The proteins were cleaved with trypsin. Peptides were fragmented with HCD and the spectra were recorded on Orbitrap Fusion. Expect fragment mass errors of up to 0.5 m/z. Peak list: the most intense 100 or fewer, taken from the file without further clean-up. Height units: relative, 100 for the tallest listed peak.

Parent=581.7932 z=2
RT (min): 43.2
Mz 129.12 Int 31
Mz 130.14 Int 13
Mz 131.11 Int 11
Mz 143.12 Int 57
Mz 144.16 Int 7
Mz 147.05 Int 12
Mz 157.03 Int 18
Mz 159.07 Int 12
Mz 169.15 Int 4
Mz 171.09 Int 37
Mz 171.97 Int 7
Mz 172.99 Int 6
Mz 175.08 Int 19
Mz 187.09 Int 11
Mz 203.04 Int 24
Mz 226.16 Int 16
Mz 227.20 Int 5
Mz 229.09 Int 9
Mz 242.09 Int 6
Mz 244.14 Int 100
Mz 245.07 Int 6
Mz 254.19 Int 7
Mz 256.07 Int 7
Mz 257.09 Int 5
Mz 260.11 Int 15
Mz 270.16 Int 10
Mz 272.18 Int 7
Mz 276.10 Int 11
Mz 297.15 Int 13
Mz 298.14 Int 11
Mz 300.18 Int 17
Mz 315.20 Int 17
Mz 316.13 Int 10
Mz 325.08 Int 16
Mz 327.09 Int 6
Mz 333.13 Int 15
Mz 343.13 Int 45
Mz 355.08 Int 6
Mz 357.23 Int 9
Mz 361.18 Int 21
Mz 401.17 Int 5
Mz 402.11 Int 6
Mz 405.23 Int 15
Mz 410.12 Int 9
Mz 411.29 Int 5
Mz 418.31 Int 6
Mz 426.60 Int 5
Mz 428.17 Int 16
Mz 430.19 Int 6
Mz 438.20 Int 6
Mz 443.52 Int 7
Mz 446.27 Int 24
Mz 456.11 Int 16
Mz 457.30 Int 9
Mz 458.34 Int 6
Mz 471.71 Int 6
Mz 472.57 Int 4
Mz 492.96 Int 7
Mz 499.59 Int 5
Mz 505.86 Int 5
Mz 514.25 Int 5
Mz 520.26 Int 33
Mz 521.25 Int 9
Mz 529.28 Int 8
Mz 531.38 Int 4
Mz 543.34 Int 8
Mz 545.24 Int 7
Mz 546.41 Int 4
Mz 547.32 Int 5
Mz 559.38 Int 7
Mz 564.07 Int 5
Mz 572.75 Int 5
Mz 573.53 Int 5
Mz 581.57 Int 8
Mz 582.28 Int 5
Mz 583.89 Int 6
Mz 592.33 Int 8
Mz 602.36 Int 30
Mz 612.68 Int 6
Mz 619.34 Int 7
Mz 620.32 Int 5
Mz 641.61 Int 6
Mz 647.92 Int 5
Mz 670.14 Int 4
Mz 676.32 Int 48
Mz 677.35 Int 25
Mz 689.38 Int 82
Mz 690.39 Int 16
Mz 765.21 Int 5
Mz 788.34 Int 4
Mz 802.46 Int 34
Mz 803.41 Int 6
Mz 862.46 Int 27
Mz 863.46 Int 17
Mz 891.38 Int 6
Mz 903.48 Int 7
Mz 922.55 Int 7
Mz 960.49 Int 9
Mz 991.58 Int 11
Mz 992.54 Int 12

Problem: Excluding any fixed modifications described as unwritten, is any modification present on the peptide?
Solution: None to report.

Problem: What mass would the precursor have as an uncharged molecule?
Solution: Result 1161.572 Da; calc: (m/z − 1.00728) × 2.

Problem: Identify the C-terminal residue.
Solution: K = lysine.

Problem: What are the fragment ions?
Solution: {"129.12": "y1-H2O", "147.05": "y1", "175.08": "a2", "203.04": "b2", "226.16": "y2-H2O", "242.09": "b3-H2O", "244.14": "y2", "260.11": "b3", "333.13": "a4", "343.13": "b4-H2O", "357.23": "y3", "361.18": "b4", "446.27": "a5", "543.34": "b6-H2O", "545.24": "y5", "602.36": "y6", "689.38": "y7", "690.39": "y7 isotope", "788.34": "b9-H2O", "802.46": "y8", "803.41": "y8 isotope", "903.48": "y9", "960.49": "y10"}

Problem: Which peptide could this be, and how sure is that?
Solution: SDGTISGGMIPK
Reliability: almost certain, 99%

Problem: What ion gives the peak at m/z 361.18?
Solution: m/z 361.18 represents b4, namely the first 4 residues (SDGT), charge 1+.

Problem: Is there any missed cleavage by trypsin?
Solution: No missed cleavages.